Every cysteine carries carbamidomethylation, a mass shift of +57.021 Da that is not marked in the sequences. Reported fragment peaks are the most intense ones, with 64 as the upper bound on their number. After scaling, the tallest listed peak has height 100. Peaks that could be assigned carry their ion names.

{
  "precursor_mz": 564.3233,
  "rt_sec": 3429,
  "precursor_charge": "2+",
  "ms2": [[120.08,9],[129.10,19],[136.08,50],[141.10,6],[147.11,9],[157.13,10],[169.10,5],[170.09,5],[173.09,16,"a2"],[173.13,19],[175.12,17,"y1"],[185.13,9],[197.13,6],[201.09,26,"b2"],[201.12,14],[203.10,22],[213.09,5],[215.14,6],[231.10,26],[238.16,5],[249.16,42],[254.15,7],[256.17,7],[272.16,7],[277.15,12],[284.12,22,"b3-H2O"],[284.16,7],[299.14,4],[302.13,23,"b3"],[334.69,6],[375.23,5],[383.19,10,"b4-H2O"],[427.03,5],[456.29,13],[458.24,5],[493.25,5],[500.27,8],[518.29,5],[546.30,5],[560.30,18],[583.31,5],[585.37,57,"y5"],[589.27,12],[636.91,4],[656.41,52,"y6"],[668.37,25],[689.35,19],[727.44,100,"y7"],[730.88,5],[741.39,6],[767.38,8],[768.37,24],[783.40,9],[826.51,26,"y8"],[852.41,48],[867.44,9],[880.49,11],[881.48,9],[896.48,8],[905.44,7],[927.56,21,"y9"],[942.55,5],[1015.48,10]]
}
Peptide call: AETVAAPITVR, probability 0.99
Formula: C49H86N14O16; Mass error: -2.3 ppm; Intensity explained: 38%; Backbone bonds with an ion: 6 of 10
Likely interfering peptide: LYYEGLQDK/2 at m/z 564.78, with y1 = 147.11; b2 = 277.15; y5 = 560.30; y6 = 689.35; y7 = 852.41; y8 = 1015.48

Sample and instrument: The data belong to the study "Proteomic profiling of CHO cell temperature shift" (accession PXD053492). The sample was obtained from Cricetulus griseus. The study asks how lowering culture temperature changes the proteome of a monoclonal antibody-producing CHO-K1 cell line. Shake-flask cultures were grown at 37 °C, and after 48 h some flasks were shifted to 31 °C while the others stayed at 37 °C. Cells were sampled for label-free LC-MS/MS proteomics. Protease for the digest: trypsin. Which instrument and fragmentation? Orbitrap Eclipse and HCD.